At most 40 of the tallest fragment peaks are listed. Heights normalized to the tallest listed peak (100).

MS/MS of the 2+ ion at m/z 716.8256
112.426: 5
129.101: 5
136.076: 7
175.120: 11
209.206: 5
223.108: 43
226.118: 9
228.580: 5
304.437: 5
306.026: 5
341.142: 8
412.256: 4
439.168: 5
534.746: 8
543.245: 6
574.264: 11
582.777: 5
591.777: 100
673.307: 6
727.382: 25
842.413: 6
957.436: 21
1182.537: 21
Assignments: 175.120 is y1, 727.382 is y6, 842.413 is y7, 957.436 is y8, 543.245 is y9²⁺, 1182.537 is y10, 591.777 is y10²⁺, 673.307 is y11²⁺, 534.746 is y9-NH3²⁺, 582.777 is y10-H2O²⁺, 223.108 is a2, 226.118 is internal-PQ, 341.142 is internal-PQD, 136.076 is immonium Y
Top candidate: SYPQDDHSNLTR (0.99)
Modified residues: none
Chemical formula: C59H89N19O23
Precursor mass error: -0.9 ppm
Explained intensity: 84%
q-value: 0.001
Protein: Phenylalanine--tRNA ligase, mitochondrial (FARS2, O95363)
Protein positions: 57-68
Protein's organism: Homo sapiens
Residues whose order the peaks leave open: H7-T11

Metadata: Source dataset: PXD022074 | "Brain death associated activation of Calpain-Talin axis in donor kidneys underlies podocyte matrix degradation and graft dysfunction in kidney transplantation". Species of origin: Homo sapiens. The sample was digested using trypsin. Mass spectrometer used: Q Exactive HF.